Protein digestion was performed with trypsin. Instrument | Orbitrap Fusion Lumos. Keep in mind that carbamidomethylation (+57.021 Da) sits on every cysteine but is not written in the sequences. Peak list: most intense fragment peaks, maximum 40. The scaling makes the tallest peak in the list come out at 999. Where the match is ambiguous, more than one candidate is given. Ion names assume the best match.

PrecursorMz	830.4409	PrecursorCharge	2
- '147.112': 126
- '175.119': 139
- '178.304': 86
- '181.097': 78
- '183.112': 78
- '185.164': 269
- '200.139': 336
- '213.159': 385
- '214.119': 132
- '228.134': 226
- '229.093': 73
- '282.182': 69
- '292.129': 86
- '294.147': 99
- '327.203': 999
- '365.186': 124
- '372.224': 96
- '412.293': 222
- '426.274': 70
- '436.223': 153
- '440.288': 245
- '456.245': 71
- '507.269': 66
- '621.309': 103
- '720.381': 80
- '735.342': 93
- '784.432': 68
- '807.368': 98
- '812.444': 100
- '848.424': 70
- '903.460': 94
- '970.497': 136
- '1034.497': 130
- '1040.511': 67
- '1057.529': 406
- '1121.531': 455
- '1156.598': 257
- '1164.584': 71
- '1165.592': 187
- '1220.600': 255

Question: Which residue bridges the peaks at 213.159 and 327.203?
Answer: It works out to 114.044, which fits asparagine (N) (residue mass 114.043).

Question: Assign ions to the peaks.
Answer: 147.112 is y1 | 294.147 is y2 | 365.186 is y3 | 436.223 is y4 | 507.269 is y5 | 621.309 is y6 | 735.342 is y7 | 848.424 is y8 | 1034.497 is y10 | 1121.531 is y11 | 1220.600 is y12 | 213.159 is b2 | 327.203 is b3 | 440.288 is b4 | 812.444 is b8 | 372.224 is y4-CH4SO | 784.432 is y8-CH4SO | 970.497 is y10-CH4SO | 1057.529 is y11-CH4SO | 1156.598 is y12-CH4SO | 185.164 is a2 | 412.293 is a4 | 200.139 is int. NI-CO | 214.119 is int. VN | 228.134 is int. NI | 229.093 is int. NN | 426.274 is int. VNIV

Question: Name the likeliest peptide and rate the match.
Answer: IVNIVSGELNNAAAM(+15.99)K (secure)

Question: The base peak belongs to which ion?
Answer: m/z 327.203 represents b3, namely the first 3 residues (IVN), charge 1+.